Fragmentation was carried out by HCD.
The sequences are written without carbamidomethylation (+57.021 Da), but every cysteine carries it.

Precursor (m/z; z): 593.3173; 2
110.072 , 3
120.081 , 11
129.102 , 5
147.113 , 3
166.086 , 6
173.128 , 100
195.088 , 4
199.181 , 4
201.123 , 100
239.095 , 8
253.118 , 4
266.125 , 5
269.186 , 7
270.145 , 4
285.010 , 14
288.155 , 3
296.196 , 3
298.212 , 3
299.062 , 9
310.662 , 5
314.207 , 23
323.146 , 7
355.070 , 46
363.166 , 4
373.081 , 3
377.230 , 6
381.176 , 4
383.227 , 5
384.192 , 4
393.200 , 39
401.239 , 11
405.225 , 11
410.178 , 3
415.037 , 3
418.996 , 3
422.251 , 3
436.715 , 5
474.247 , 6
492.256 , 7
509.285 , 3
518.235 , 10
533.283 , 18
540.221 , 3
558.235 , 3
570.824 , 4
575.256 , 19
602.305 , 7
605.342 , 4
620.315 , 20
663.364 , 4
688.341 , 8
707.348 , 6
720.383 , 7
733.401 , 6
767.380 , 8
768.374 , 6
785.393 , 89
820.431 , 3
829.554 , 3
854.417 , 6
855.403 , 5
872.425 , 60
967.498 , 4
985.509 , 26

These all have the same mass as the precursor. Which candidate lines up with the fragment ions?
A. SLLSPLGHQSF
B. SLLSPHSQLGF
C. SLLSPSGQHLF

Answer: A (SLLSPLGHQSF). Count of matched b and y ions: 14 for A, 10 for B and 10 for C.

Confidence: secure
Identified fragments: 110.072 [imm. H], 120.081 [imm. F], 166.086 [y1], 173.128 [a2], 195.088 [GH internal], 201.123 [b2], 253.118 [y2], 266.125 [HQ internal], 296.196 [b3-H2O], 314.207 [b3], 323.146 [GHQ internal], 363.166 [y3-H2O], 381.176 [y3], 383.227 [b4-H2O], 384.192 [y7-H2O^2], 393.200 [y7^2], 401.239 [b4], 405.225 [PLGH internal], 410.178 [GHQS internal], 436.715 [y8^2], 518.235 [y4], 533.283 [PLGHQ internal], 558.235 [y5-NH3], 575.256 [y5], 620.315 [PLGHQS internal], 688.341 [y6], 767.380 [y7-H2O], 768.374 [y7-NH3], 785.393 [y7], 854.417 [y8-H2O], 855.403 [y8-NH3], 872.425 [y8], 967.498 [y9-H2O], 985.509 [y9]